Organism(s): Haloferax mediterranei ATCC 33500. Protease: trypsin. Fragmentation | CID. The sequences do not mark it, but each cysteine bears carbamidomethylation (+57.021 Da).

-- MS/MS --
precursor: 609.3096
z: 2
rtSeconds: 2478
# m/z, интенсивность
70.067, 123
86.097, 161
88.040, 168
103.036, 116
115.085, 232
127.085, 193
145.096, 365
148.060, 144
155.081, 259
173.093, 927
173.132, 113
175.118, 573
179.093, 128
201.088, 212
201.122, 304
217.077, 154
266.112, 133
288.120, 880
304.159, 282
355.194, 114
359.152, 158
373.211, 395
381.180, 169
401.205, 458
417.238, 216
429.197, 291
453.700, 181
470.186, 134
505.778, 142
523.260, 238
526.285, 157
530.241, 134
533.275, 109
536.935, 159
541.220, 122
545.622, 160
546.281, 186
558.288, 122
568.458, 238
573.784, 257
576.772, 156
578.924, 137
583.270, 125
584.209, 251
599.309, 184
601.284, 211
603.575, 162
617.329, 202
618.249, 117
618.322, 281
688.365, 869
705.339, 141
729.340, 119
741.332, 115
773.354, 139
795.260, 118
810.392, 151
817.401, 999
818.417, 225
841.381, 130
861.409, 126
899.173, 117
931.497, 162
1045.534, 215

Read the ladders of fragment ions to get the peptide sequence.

The precursor's neutral mass is 1216.605 Da, given m/z 609.3096 and charge 2+.

y ladder (C-terminus first), start = water + proton (19.018):
y1 175.118: +156.100 = R
y2 304.159: +129.041 = E
y3 417.238: +113.079 = L/I
y4 546.281: +129.043 = E
y5 617.329: +71.048 = A
y6 688.365: +71.036 = A
y7 817.401: +129.036 = E
Delta (MH+ - last y): 400.21 = a gap, left open

Start at 1.007 (a proton) and follow the b series from the N-terminus:
b2 173.093: +172.086 = a gap (could be A + T, in either order)
b3 288.120: +115.027 = D
b4 401.205: +113.085 = L/I
b5 530.241: +129.036 = E
b6 601.284: +71.043 = A

Result: [172.086]DLEAAELER, incomplete where a mass is shown. I and L are not distinguished.

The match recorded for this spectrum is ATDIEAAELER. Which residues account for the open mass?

172.086 = AT (calculated 172.085)
Calculated mass 1216.594 Da; observed 1216.605 Da.

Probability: 99%
Labelled peaks: 175.118: y1 +R; 304.159: y2 +E; 417.238: y3 +L; 546.281: y4 +E; 617.329: y5 +A; 688.365: y6 +A; 817.401: y7 +E; 1045.534: y9 +DI; 523.260: y9²⁺; 573.784: y10²⁺ +T; 173.093: b2 +AT; 288.120: b3 +D; 401.205: b4 +I; 530.241: b5 +E; 601.284: b6 +A; 599.309: y5-H2O; 155.081: b2-H2O; 583.270: b6-H2O; 145.096: a2; 201.088: internal-EA; 429.197: internal-DIEA; 86.097: L/I immonium; 88.040: D immonium